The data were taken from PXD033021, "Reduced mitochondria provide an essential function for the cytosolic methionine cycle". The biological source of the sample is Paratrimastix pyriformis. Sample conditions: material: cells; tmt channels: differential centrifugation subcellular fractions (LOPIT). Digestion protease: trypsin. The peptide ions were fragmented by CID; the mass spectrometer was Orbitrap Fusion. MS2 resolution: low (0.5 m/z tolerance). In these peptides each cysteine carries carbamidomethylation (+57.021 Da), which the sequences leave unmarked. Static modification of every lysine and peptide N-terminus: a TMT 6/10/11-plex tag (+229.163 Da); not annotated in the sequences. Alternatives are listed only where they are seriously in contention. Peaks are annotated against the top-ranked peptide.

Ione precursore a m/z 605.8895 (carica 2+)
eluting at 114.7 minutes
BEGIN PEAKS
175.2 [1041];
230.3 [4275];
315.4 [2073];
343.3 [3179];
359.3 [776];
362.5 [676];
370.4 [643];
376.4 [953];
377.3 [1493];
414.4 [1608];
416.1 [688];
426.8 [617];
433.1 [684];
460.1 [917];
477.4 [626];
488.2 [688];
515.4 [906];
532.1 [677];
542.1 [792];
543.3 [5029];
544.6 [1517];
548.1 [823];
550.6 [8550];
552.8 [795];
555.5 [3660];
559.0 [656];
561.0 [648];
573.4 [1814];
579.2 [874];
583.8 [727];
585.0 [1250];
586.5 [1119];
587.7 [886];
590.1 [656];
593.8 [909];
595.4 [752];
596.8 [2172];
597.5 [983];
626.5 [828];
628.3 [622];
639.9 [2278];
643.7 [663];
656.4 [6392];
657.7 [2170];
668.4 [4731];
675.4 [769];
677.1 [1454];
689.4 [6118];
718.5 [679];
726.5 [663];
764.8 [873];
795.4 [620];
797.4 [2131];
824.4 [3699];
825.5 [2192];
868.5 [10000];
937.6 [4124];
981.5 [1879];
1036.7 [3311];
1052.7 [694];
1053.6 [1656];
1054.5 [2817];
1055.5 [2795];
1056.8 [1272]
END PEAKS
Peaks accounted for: [(175.2, "y1"), (555.5, "y5"), (668.4, "y6"), (797.4, "y7"), (868.5, "y8"), (343.3, "b1"), (414.4, "b2"), (543.3, "b3"), (656.4, "b4"), (824.4, "b6"), (937.6, "b7"), (1036.7, "b8"), (370.4, "y3-NH3"), (315.4, "a1"), (515.4, "a3"), (628.3, "a4"), (596.8, "prec-H2O^2"), (825.5, "b6 13C")]
Proposed sequence: IAELPALVR
P(correct): 0.99
Precursor error: -0.3 ppm; Intensity explained: 47%; Bond coverage: 7 of 8; Neutral mass: 1209.764 Da; Residues whose order the peaks leave open: P5-A6